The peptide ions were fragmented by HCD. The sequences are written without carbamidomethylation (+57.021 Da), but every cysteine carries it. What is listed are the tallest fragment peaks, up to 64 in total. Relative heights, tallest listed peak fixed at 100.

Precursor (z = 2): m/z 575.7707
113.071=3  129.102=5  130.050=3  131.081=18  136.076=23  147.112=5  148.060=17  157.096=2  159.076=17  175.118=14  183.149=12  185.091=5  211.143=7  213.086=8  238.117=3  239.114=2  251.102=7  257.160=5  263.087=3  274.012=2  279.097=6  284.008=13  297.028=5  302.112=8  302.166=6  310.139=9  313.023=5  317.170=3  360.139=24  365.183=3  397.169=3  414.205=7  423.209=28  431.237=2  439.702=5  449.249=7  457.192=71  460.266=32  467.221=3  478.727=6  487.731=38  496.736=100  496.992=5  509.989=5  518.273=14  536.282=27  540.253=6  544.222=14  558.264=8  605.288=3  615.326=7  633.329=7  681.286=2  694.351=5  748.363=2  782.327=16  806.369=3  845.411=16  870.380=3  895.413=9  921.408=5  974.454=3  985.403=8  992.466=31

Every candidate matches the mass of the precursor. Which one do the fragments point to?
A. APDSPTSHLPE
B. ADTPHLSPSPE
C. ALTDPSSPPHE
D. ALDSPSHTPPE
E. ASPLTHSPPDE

Selected: E, ASPLTHSPPDE. Number of matched b and y ions: 2 for A, 2 for B, 2 for C, 2 for D and 13 for E.

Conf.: almost certain, 99%
Assignments: 148.060 = y1 | 263.087 = y2 | 360.139 = y3 | 457.192 = y4 | 544.222 = y5 | 681.286 = y6 | 782.327 = y7 | 895.413 = y8 | 992.466 = y9 | 496.736 = y9²⁺ | 540.253 = y10²⁺ | 159.076 = b2 | 694.351 = b7 | 130.050 = y1-H2O | 974.454 = y9-H2O | 487.731 = y9-H2O²⁺ | 238.117 = b3-H2O | 131.081 = a2 | 157.096 = int(SP-CO) | 183.149 = int(PL-CO) | 185.091 = int(SP) | 211.143 = int(PL) | 213.086 = int(PD) | 239.114 = int(TH) | 310.139 = int(PPD) | 397.169 = int(SPPD) | 449.249 = int(PLTH) | 536.282 = int(PLTHS)